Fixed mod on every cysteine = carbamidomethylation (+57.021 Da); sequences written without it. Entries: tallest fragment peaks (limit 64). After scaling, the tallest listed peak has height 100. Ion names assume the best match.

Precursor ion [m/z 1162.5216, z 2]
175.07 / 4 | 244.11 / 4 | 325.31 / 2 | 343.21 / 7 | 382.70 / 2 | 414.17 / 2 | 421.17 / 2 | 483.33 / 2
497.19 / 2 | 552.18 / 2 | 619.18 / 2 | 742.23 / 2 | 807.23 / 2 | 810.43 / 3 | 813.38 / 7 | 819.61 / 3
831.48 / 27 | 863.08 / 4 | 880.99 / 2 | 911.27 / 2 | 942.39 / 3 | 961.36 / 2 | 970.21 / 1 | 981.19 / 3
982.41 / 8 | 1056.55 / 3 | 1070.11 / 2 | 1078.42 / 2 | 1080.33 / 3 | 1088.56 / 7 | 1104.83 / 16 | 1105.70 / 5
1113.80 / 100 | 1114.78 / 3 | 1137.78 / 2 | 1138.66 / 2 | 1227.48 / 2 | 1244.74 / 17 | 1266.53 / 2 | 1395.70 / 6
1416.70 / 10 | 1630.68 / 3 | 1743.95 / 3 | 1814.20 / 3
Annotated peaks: {"175.07": "y1", "831.48": "y7", "1088.56": "y9", "1244.74": "y11", "1416.70": "y13", "1743.95": "y18", "1104.83": "y22²⁺", "244.11": "b2", "414.17": "b4", "1080.33": "b12", "813.38": "y7-H2O", "1227.48": "y11-NH3", "325.31": "b3-H2O", "483.33": "b5-H3PO4", "810.43": "b10-H3PO4", "1138.66": "b14-H3PO4", "1266.53": "b15-H3PO4", "1395.70": "b16-H3PO4", "1113.80": "p-H3PO4²⁺"}
Sequences that fit:
1) DKVAS(ph)GGGGVGDGVQEPTTGNWR - 0.99
Mods: phosphorylation on S5; Formula: C93H147N30O38P; Intensity explained: 76%

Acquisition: The sample was sourced from Homo sapiens. SDS-PAGE gel bands reduced (TCEP), alkylated (iodoacetamide), in-gel trypsin digested; nanoAcquity UPLC on CSH C18, 60 min gradient; Orbitrap Fusion top-speed DDA, Orbitrap MS1 at 240,000, HCD with ion trap MS/MS. The sample: material: purified recombinant Drp1 protein; extract: in-gel trypsin digest. Spectra were acquired on Orbitrap Fusion. MS2 resolution: low (0.5 m/z tolerance).